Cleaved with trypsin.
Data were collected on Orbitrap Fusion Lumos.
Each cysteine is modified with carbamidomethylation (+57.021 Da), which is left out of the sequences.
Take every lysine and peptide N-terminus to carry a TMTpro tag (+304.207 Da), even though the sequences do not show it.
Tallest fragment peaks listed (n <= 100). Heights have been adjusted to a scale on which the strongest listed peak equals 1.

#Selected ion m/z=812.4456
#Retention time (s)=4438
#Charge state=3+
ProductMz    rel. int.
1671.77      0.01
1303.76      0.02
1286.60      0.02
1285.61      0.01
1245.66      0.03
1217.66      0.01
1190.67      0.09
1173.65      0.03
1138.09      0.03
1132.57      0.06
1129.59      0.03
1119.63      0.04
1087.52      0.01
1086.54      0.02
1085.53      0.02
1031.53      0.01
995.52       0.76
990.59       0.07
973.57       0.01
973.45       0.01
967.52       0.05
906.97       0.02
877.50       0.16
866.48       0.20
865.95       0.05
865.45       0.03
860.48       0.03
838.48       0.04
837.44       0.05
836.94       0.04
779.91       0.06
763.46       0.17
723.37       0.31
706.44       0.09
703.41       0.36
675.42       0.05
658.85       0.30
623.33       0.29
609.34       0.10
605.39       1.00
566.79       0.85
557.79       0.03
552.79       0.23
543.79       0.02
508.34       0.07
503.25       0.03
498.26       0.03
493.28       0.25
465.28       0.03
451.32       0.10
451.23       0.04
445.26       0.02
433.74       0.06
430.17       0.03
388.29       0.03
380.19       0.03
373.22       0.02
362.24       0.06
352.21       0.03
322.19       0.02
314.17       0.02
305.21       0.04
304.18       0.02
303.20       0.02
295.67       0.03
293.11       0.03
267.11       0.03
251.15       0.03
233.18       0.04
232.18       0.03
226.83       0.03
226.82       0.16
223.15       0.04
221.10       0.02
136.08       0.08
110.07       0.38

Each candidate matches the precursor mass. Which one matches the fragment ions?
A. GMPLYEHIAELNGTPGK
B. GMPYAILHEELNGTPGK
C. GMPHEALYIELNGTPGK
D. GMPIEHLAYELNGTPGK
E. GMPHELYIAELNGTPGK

Selected: A, GMPLYEHIAELNGTPGK. Matching b and y ions: 25 for A, 16 for B, 16 for C, 17 for D and 22 for E.

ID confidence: 0.99
Annotated peaks: 110.07 is immonium H, 136.08 is immonium Y, 223.15 is int HI-CO, 251.15 is int HI, 267.11 is int EH, 293.11 is int YE, 303.20 is y3 2+, 305.21 is cleaved tag, 314.17 is int IAE, 322.19 is int HIA, 362.24 is b1, 380.19 is int EHI, 430.17 is int YEH, 451.23 is int EHIA, 451.32 is y1, 465.28 is a2, 493.28 is b2, 503.25 is int PLYE, 508.34 is y2, 557.79 is b7-H2O 2+, 566.79 is b7 2+, 605.39 is y3, 623.33 is b8 2+, 658.85 is b9 2+, 675.42 is a4, 703.41 is b4, 706.44 is y4, 723.37 is b10 2+, 763.46 is y5, 779.91 is b11 2+, 836.94 is b12 2+, 837.44 is b12 2+ iso1, 838.48 is a5, 860.48 is y6-NH3, 865.45 is b13 2+, 865.95 is b13 2+ iso1, 866.48 is b5, 877.50 is y6, 906.97 is b14-H2O 2+, 967.52 is a6, 973.57 is y7-NH3, 990.59 is y7, 995.52 is b6, 1119.63 is y8, 1132.57 is b7, 1190.67 is y9, 1217.66 is a8, 1245.66 is b8, 1303.76 is y10